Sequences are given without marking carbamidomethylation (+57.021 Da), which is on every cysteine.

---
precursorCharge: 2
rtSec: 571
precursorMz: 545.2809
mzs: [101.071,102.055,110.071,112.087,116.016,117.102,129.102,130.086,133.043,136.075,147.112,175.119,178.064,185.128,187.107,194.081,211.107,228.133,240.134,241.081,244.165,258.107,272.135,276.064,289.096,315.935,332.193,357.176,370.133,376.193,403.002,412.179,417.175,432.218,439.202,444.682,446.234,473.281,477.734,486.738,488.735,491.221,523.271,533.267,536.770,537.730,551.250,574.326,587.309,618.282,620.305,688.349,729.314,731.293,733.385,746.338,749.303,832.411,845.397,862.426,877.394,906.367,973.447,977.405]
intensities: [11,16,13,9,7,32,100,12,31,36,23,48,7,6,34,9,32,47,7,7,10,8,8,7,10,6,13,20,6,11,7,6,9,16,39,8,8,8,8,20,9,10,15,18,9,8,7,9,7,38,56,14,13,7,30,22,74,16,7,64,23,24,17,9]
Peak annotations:
- 147.11: y1
- 332.19: y3
- 446.23: y4
- 533.27: y5
- 620.31: y6
- 733.39: y7
- 862.43: y8
- 228.13: b2
- 357.18: b3
- 129.10: y1-H2O
- 130.09: y1-NH3
- 845.40: y8-NH3
- 973.45: y9-NH3
- 486.74: y9-H2O++
- 211.11: b2-NH3
- 536.77: precursor-NH3++
- 101.07: imm Q
- 102.06: imm E
Best hit: VQEISSNGQK (confident)
Mods: none
Molecular formula: C44H76N14O18
Bonds covered: 7 of 9
Order not shown by the fragments: V1-Q2, G8-Q9
Probably mixed in: LACQGEGAER, 2+, precursor 545.75. Ions: y1 175.12, b2 185.13, y4 432.22, y6 618.28, y7 746.34, y8 906.37, y9 977.41

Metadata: Organism(s): Actinia fragacea. Conditions of this sample: material: nematocysts; extract: SDT buffer protein extract, trypsin digest. Proteolysis: trypsin. The mass spectrometer was Q Exactive HF.